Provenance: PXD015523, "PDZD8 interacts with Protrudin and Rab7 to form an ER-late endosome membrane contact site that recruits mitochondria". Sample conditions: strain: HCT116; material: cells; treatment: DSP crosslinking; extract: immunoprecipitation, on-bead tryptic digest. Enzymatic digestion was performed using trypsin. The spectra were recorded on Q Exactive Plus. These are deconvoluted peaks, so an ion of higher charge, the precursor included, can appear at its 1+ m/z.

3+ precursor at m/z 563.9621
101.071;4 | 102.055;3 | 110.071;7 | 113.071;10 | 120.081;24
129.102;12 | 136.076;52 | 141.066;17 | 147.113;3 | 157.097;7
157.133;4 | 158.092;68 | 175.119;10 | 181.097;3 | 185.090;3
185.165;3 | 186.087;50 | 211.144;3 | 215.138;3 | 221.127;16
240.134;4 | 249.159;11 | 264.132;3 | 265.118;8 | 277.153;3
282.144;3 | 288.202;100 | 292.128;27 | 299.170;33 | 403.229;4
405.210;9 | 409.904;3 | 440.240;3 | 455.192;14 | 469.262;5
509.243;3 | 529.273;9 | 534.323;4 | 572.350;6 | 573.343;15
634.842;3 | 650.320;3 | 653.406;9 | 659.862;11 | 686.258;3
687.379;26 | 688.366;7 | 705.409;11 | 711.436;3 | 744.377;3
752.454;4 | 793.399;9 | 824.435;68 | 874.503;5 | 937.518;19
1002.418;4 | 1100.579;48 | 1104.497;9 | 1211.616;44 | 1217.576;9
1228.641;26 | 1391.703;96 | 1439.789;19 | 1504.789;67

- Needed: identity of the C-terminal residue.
  That is arginine (R).

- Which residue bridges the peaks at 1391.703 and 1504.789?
  Difference 113.086, in line with leucine or isoleucine (L/I) (residue mass 113.084).

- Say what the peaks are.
  175.119 -> y1+ +R, 288.202 -> y2+ +L, 403.229 -> y3+ +D, 687.379 -> y6+ +NGL, 824.435 -> y7+ +H, 937.518 -> y8+ +L, 469.262 -> y8++, 1100.579 -> y9+ +Y, 1228.641 -> y10+ +Q, 1391.703 -> y11+ +Y, 1504.789 -> y12+ +L, 186.087 -> b2+ +NA, 299.170 -> b3+ +L, 1211.616 -> y10-NH3+, 744.377 -> y12-NH3++, 282.144 -> b3-NH3+, 158.092 -> a2+, 249.159 -> LY-CO internal, 264.132 -> YQ-CO internal, 277.153 -> LY internal, 292.128 -> YQ internal, 405.210 -> LYQ internal, 455.192 -> YQY internal, 101.071 -> imm. Q, 110.071 -> imm. H, 136.076 -> imm. Y

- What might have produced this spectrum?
  #1 NALYQYLHNGLDLR (confidence 0.99)

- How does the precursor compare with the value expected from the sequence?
  Error in ppm: +0.6 (calculated m/z 563.9618).

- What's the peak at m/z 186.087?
  The peak at m/z 186.087 belongs to b2+, i.e. the first 2 residues (NA), charge 1+.

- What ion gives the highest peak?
  m/z 288.202 is assigned as y2+, that is, the last 2 residues (LR), charge 1+.

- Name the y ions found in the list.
  y1, y2, y3, y6, y7, y8, y9, y10, y11 and y12.